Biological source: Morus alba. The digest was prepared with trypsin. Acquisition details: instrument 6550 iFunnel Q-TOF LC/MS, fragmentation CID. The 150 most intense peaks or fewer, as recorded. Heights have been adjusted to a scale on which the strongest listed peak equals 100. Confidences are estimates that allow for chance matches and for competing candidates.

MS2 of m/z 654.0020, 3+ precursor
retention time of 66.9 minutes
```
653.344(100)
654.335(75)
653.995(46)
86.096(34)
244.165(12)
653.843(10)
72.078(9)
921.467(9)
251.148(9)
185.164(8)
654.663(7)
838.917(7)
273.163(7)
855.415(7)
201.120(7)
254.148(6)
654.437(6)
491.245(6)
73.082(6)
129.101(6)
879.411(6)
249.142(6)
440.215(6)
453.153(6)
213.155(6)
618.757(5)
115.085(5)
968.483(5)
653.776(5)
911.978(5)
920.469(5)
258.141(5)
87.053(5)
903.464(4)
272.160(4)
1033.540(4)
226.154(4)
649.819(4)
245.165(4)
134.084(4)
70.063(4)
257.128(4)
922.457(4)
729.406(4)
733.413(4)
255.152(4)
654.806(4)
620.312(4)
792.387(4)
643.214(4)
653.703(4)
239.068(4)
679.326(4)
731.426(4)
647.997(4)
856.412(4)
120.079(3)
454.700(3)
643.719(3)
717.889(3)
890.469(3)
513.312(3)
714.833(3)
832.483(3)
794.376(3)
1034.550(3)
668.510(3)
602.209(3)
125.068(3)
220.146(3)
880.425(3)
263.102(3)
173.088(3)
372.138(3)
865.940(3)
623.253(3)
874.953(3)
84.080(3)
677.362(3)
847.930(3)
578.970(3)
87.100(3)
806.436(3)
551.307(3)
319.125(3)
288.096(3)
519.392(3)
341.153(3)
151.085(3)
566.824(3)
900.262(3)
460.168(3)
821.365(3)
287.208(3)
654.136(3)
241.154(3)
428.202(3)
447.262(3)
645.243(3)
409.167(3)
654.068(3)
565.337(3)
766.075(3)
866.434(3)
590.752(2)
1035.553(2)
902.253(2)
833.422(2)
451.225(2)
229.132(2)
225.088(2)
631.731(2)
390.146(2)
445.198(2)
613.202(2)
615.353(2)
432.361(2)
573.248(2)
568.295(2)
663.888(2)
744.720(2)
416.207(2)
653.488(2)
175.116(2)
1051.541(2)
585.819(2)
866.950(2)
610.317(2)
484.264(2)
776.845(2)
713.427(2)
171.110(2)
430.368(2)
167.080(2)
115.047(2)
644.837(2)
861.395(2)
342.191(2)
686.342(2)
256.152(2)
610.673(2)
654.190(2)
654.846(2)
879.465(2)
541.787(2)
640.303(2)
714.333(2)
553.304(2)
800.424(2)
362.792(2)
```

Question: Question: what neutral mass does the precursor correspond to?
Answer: Evaluating 3 × (m/z − 1.00728) gives 1958.984 Da.

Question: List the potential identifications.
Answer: HLNLDFDLISDETSGKR
Certainty: high, 99%

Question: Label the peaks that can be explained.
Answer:
prec^3 653.995
imm. L/I 86.096
b2 251.148
b7 855.415
y8 879.411
y8^2 440.215
b8 968.483
y16^2 911.978
y16-17^2 903.464
y7 792.387
prec-18^3 647.997
b7+i 856.412
imm. F 120.079
imm. K-17 84.080
y6 677.362
imm. L/I+i 87.100
b7^2 428.202
y4 447.262
y1 175.116
y8-18 861.395
y10^2 553.304